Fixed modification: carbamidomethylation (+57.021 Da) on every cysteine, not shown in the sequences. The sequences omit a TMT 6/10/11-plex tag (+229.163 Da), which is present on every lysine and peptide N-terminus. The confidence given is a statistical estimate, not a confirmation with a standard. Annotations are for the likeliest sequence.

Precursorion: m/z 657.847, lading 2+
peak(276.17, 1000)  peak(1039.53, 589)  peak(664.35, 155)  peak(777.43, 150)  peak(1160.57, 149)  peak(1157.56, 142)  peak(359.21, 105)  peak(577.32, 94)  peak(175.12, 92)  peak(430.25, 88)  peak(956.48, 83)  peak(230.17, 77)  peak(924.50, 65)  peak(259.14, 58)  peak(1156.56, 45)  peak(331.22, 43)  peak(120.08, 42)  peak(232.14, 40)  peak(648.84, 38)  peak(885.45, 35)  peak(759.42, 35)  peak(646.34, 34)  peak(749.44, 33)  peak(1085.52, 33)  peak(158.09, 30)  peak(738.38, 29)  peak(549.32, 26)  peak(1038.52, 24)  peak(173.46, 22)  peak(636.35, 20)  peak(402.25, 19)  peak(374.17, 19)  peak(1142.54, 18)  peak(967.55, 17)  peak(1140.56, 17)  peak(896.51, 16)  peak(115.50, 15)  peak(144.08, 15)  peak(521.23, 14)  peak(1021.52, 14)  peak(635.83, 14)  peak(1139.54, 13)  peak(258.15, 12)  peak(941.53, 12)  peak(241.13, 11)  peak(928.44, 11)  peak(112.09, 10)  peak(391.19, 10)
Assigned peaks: 175.12 = y1 +R, 276.17 = y2 +T, 391.19 = y3 +D, 738.38 = y6 +SLF, 885.45 = y7 +F, 956.48 = y8 +A, 359.21 = b1 +E, 430.25 = b2 +A, 577.32 = b3 +F, 664.35 = b4 +S, 777.43 = b5 +L, 924.50 = b6 +F, 1039.53 = b7 +D, 158.09 = y1-NH3, 258.15 = y2-H2O, 259.14 = y2-NH3, 374.17 = y3-NH3, 521.23 = y4-NH3, 646.34 = b4-H2O, 759.42 = b5-H2O, 1021.52 = b7-H2O, 331.22 = a1, 402.25 = a2, 549.32 = a3, 636.35 = a4, 749.44 = a5, 896.51 = a6, 648.84 = p-H2O++, 112.09 = R-NH3 immonium, 120.08 = F immonium, 230.17 = whole tag
Best candidate: EAFSLFDTR
Confidence: 0.99
Next best: none
Mods: only the fixed ones | Chemical formula: C57[13C]4H92N13[15N]O18 | Monoisotopic mass: 1313.6819 Da | Share of listed intensity explained: 84% | Cleavages seen: 8 of 8 | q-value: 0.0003 | Taxon: Chaetomium thermophilum | Observed mass: 1313.679 Da | Stretches of unproven order: none

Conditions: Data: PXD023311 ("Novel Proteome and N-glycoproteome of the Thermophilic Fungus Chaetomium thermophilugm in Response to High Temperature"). The material is from Thermochaetoides thermophila. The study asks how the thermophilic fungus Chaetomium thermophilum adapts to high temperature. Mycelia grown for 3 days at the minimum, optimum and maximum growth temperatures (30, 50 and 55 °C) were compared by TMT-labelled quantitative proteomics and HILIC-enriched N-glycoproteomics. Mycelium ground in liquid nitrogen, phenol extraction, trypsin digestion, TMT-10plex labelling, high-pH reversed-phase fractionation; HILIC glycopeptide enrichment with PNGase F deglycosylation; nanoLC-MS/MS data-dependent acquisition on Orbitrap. Recorded for this sample: strain: CGMCC 3.17990; material: mycelium; medium: CCM medium; time: 3 days growth; temperature: 30, 50 and 55 °C mixed in one TMT set; fraction: 4. Digestion: trypsin. MS/MS on Q Exactive Plus, fragmentation by HCD.